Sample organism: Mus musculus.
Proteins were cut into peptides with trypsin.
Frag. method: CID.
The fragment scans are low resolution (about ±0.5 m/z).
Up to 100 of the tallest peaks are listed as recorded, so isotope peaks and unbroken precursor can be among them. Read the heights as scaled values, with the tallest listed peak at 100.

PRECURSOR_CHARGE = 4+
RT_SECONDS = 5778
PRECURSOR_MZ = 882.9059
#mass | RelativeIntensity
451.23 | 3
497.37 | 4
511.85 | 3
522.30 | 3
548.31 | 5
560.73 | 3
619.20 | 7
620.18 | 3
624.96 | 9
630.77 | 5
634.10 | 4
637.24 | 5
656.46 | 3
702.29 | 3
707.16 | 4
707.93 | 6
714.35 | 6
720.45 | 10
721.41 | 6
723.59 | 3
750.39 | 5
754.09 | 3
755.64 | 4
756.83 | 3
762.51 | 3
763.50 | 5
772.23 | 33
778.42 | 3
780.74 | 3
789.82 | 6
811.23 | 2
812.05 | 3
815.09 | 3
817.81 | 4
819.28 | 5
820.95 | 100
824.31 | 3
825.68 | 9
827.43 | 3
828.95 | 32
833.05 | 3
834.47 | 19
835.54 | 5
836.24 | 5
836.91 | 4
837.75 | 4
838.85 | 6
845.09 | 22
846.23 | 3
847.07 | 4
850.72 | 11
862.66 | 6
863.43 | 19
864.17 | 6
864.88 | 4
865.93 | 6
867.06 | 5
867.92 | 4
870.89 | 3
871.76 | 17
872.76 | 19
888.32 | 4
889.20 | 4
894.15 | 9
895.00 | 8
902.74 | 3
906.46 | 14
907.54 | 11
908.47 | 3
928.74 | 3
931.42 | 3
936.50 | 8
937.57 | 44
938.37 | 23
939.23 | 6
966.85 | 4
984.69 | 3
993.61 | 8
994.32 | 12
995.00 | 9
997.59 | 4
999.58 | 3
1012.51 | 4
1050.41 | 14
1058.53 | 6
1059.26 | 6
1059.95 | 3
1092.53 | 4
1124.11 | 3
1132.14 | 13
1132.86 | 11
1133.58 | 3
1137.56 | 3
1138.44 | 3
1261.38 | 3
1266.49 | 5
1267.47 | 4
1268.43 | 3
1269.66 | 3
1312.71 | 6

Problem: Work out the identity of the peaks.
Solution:
522.30	y4
894.15	y16++
937.57	y17++ +S
1132.14	y20++ +FEI
548.31	b3 +[+304.2071]-GGE
720.45	b5 +AT
906.46	b6 +W
993.61	b7 +S
1137.56	b9 +GS
845.09	y16-H3PO4++
936.50	b15-H2O++
772.23	y14++ or b12++
994.32	b16++ or y18++
721.41	b5 iso1
1138.44	b9 iso1

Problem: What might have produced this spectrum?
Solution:
1. [+304.2071]-GGEATWSGSEFEISFPDS[+79.9663]PGAQAQADHLPR (prob. 0.98)

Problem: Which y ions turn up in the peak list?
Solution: y4, y16, y17 and y20.

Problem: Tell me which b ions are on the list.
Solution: b3, b5, b6, b7 and b9.

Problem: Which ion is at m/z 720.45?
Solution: The identity of the m/z 720.45 peak is b5: the first 5 residues (GGEAT), charge 1+.

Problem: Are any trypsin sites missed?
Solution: Zero.